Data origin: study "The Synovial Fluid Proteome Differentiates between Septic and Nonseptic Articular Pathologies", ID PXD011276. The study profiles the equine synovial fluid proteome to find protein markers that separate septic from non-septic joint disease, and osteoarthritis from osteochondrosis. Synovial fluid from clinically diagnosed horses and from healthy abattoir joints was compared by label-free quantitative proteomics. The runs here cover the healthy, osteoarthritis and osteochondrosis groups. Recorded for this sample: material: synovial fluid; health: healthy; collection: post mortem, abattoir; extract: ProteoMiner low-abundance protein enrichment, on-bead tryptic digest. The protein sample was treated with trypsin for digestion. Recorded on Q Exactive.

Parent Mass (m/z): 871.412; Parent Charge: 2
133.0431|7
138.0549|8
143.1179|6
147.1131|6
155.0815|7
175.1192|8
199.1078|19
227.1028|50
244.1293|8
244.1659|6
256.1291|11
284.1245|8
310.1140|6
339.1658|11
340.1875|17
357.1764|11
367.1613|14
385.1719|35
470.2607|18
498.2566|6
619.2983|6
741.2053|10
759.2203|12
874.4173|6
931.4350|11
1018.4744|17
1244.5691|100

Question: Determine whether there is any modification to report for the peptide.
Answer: Yes. What should be reported: carbamidomethylation on C15.

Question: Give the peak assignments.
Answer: 133.0431 = C(cam) immonium, 155.0815 = internal-GP, 175.1192 = y1, 199.1078 = internal-PE-CO, 227.1028 = internal-PE, 256.1291 = b3, 284.1245 = internal-GPE, 340.1875 = internal-PEI, 357.1764 = a4, 367.1613 = b4-H2O, 385.1719 = b4, 470.2607 = a5, 498.2566 = b5, 619.2983 = y5, 874.4173 = y8, 931.4350 = y9, 1018.4744 = y10, 1244.5691 = y12

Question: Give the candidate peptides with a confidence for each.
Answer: TGPEIPESGPSAGVC[+57.0215]QR [0.98]

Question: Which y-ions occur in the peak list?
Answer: y1, y5, y8, y9, y10 and y12.

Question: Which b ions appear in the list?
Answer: b3, b4 and b5.

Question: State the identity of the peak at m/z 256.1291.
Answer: The peak at m/z 256.1291 is b3: the first 3 residues (TGP), charge 1+.